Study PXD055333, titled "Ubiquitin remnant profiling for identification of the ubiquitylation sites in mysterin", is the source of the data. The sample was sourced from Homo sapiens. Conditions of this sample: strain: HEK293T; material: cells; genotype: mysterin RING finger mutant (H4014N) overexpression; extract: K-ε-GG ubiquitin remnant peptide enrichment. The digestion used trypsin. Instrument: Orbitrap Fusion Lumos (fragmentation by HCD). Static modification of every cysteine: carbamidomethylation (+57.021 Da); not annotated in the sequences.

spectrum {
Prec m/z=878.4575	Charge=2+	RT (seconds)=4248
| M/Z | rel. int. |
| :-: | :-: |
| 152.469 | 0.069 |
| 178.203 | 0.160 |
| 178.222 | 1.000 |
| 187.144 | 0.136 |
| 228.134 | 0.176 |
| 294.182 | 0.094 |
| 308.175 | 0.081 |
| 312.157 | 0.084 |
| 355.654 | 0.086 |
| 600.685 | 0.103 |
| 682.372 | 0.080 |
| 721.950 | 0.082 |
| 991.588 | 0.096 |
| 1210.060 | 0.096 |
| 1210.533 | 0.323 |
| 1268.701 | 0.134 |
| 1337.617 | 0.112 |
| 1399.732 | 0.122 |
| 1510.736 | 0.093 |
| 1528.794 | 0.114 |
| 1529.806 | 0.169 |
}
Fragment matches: 294.182 = y2 +FK, 991.588 = y7, 1268.701 = y9 +NY, 1399.732 = y10 +M, 1528.794 = y11 +E, 228.134 = b2 +VQ, 1529.806 = y11 iso1
Proposed sequence: VQEMNYIQK(+114.04)TLFK
Assignment confidence: 90%
Chemical formula: C79H126N20O23S; Theoretical neutral mass: 1754.9025 Da; Precursor mass error: -1.2 ppm; Intensity explained: 27%; Backbone bonds with an ion: 5 of 12; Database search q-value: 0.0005; Observed mass: 1754.900 Da; Stretches of unproven order: V1-Q2, N5-Y6, I7-L11, F12-K13